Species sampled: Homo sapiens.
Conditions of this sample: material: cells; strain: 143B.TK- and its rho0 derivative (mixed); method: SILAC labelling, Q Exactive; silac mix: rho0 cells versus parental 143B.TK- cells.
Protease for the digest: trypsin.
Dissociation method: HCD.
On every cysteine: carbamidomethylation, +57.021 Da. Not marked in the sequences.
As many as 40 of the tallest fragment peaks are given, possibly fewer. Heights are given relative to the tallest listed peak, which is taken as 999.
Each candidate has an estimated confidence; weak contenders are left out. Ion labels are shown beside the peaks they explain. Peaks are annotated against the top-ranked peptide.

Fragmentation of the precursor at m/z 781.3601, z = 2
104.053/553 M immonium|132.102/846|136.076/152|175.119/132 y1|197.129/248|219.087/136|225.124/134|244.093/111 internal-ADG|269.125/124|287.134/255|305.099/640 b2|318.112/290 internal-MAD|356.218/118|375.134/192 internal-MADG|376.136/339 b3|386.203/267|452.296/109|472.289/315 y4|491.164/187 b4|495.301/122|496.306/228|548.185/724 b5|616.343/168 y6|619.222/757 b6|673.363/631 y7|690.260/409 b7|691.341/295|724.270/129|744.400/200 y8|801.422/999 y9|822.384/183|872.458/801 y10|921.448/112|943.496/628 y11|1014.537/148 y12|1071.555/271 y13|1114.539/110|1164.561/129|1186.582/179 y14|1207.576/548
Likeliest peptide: (ac)-MMADGAAAGAGGSPSLR - 99%
Modifications: acetylation on the N-terminus
Elemental formula: C62H104N20O23S2
Calculated monoisotopic mass: 1560.7025 Da
Explained intensity: 67%
Source protein: MAP7 domain-containing protein 3 (MAP7D3, Q8IWC1)
Species: Homo sapiens
Neutral mass: 1560.706 Da
Residues the ladder does not order: M1-M2, G12-S13, P14-L16